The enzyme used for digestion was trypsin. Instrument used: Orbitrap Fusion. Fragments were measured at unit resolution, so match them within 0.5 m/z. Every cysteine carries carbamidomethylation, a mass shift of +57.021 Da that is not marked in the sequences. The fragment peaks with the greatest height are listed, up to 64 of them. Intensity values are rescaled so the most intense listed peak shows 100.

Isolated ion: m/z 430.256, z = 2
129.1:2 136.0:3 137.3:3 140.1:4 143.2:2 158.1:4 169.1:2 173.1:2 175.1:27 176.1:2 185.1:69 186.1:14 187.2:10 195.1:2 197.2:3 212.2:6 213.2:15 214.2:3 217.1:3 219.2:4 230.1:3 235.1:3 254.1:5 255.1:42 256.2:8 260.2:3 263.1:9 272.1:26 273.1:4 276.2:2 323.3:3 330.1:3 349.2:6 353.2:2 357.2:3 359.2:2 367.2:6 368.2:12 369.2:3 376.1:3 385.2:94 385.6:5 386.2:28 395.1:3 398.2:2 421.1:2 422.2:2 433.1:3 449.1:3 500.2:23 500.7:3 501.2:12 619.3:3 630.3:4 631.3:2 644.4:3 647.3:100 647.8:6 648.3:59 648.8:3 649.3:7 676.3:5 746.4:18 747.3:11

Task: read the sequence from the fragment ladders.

Precursor m/z 430.256 at 2+ works out to 858.497 Da neutral mass.

y ladder from the C-terminus, baseline water + proton = 19.018:
y1 175.1: +156.1 = R
y2 272.1: +97.0 = P
y3 385.2: +113.1 = L/I
y4 500.2: +115.0 = D
y5 647.3: +147.1 = F
y6 746.4: +99.1 = V
Gap from the last y ion to MH+: 113.1 = L/I

With a calculated mass of 858.496 Da, LVFDLPR is the matched peptide. Telling L from I takes more than these masses.

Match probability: 99%
Marked peaks:
y1+ 175.1
y2+ 272.1
y3+ 385.2
y4+ 500.2
y5+ 647.3
y6+ 746.4
b2+ 213.2
y1-NH3+ 158.1
y2-NH3+ 255.1
y3-H2O+ 367.2
y3-NH3+ 368.2
y5-NH3+ 630.3
b2-H2O+ 195.1
a2+ 185.1
y3-NH3+ 13C 369.2
y5-NH3+ 13C 631.3
y6+ 13C 747.3